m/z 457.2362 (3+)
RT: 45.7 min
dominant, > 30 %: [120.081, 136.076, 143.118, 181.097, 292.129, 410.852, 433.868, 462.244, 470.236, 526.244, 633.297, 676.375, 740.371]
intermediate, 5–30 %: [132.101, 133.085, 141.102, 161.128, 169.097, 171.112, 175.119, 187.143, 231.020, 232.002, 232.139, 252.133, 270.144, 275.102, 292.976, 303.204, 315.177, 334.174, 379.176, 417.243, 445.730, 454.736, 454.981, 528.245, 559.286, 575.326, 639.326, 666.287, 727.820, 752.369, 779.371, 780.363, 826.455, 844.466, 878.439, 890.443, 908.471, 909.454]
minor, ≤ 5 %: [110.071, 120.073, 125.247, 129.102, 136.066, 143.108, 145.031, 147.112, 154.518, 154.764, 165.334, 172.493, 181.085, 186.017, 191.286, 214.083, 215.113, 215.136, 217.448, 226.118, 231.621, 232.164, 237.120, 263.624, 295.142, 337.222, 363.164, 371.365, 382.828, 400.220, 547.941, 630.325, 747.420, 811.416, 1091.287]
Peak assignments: 120.081 F immonium, 136.076 Y immonium, 141.102 internal PA-28, 143.118 a2, 169.097 internal PA, 171.112 b2, 175.119 y1, 215.113 y2-17, 226.118 internal QP, 232.139 y2, 252.133 internal PAT-18, 263.624 y4^2, 270.144 internal PAT, 292.129 internal YQ, 315.177 y3-64, 334.174 b3, 379.176 y3, 445.730 y8-18^2, 454.736 y8^2, 462.244 y4-64, 526.244 y4, 559.286 b5, 575.326 y5-64, 630.325 b6, 639.326 y5, 676.375 y6-64, 740.371 y6, 811.416 y7, 826.455 b8-18, 844.466 b8, 890.443 y8-18, 908.471 y8
Shortlist:
1. GLYQPATIFM(ox)GR: very high, 99%
Explained intensity: 62%
Bond coverage: 10 of 11
From protein: Centrosomal protein kizuna (KIZ, Q2M2Z5)
Residues: 151-162
Protein's organism: Homo sapiens
Residues whose order the peaks leave open: G1-L2

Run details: The sample comes from Homo sapiens. For digestion, trypsin was used. Note that fragmentation was by HCD.